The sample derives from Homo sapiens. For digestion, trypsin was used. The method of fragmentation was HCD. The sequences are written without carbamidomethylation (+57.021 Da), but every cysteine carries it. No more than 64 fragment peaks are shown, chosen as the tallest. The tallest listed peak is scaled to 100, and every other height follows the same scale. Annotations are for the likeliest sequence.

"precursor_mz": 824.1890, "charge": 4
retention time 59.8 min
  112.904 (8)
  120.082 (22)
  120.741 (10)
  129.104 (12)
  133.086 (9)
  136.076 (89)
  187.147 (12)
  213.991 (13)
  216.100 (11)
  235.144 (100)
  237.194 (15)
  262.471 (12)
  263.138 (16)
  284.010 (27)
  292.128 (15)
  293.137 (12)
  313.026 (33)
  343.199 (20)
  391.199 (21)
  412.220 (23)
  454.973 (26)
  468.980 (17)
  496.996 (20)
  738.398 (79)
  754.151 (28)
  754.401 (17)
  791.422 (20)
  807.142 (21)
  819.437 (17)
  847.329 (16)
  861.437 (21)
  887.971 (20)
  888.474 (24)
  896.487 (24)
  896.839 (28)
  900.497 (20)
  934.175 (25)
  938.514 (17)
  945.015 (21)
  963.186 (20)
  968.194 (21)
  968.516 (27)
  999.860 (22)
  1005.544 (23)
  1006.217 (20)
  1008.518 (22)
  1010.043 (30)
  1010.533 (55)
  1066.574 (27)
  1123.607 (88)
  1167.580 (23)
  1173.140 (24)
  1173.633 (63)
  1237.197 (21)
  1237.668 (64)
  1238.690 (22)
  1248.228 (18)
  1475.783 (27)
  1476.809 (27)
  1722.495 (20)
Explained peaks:
ion	m/z
y8	861.437
y9	1008.518
y14	1475.783
y14++	738.398
y17++	888.474
y18++	945.015
y19++	1010.533
y22++	1173.633
y23++	1237.668
y27+++	968.516
b2	263.138
b3	391.199
a2	235.144
int QS	216.100
int YQ	292.128
int QTI	343.199
immonium F	120.082
immonium Y	136.076
Candidate peptides:
  VYQSQTIQVNLMLN(deam)GKPVISAFAGDKDVTR | 45%
  VYQSQTIQVNLMLNGKPVISAFAGDKDVTR with an M+1 precursor | 35%